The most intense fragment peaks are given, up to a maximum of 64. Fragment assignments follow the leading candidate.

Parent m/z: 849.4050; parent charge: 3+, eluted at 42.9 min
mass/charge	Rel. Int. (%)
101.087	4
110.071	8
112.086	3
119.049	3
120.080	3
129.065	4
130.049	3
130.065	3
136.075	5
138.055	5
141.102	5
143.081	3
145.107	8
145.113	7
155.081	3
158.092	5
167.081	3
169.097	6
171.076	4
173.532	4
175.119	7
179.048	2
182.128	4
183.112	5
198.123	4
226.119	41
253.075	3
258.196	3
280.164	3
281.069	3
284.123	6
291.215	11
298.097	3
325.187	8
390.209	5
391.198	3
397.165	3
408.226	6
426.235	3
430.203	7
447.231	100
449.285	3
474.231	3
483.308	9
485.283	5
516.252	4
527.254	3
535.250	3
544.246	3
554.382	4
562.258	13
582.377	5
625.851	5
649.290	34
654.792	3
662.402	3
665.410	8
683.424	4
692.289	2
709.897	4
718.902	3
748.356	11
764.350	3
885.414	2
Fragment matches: 110.07 -> imm(H), 112.09 -> imm(R-NH3), 129.07 -> internal GA, 136.08 -> imm(Y), 141.10 -> internal PA-CO, 145.11 -> whole tag, 158.09 -> y1-NH3+, 169.10 -> internal PA, 175.12 -> y1+, 198.12 -> internal PQ-CO, 226.12 -> internal PQ, 258.20 -> b1+, 284.12 -> internal PAD, 298.10 -> internal C(cam)H, 325.19 -> internal PQV, 390.21 -> y4+, 397.17 -> internal VC(cam)H, 426.24 -> internal PQVT, 430.20 -> y5-NH3+, 447.23 -> y5+, 483.31 -> b3+, 544.25 -> y6-H2O+, 554.38 -> a4+, 562.26 -> y6+, 582.38 -> b4+, 649.29 -> y7+, 665.41 -> b5-H2O+, 683.42 -> b5+, 748.36 -> y8+, 885.41 -> y9+
Sequence: (itraq4)-IPQVTPADSGEYVC(cam)HVSN(deam)GAGSR
Chance of being right: 99%
Mods: an iTRAQ 4-plex tag on the N-terminus, carbamidomethylation on C14 and deamidation on N18
Monoisotopic mass: 2545.1989 Da
Precursor mass error: -2.2 ppm
Cleavages seen: 11 of 22
Species: Homo sapiens
Residues the ladder does not order: P2-Q3, P6-C14, A20-S22

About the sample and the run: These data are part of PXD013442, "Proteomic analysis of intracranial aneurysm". Derived from Homo sapiens. Sample details: material: brain vessel tissue; groups in itraq mix: control and three intracranial aneurysm subgroups (pooled). Protease used: trypsin. MS instrument: LTQ Orbitrap | fragmentation: HCD.